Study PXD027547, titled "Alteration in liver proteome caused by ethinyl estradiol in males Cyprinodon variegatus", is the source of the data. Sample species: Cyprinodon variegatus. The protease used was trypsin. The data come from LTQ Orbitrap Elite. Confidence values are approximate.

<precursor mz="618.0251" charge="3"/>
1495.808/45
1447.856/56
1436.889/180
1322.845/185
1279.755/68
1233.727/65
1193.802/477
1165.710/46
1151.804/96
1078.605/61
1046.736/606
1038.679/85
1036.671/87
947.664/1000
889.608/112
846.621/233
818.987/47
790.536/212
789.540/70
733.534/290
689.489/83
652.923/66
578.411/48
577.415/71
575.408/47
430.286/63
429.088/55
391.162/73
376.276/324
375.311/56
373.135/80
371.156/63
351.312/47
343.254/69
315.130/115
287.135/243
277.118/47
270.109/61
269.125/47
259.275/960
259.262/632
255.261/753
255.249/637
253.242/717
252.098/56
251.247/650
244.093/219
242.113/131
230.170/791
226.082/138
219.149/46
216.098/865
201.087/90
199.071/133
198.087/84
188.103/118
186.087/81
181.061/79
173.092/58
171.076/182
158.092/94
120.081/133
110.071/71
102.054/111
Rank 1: TNAENEFVTIK[TMT6plex]K[TMT6plex] [99%]
Theoretical neutral mass: 1851.0508 Da; Intensity explained: 46%; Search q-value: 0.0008; Source protein: Keratin, type II cytoskeletal 1 (KRT1, P04264); Observed mass: 1851.053 Da; Order not fixed by the main ion series: T1-N2
Fragment assignments: 947.664 y4; 216.098 b2; 230.170 tag ion; 1046.736 y5; 1193.802 y6; 376.276 y1; 733.534 y2; 287.135 b3; 846.621 y3; 1322.845 y7; 1436.889 y8; 120.081 immonium F; 199.071 b2-17; 188.103 a2; 315.130 internal NAE; 102.054 immonium E; 198.087 b2-18; 373.135 internal ENE; 391.162 internal NEF; 652.923 y7-18^2; 270.109 b3-17; 269.125 b3-18; 818.987 y10^2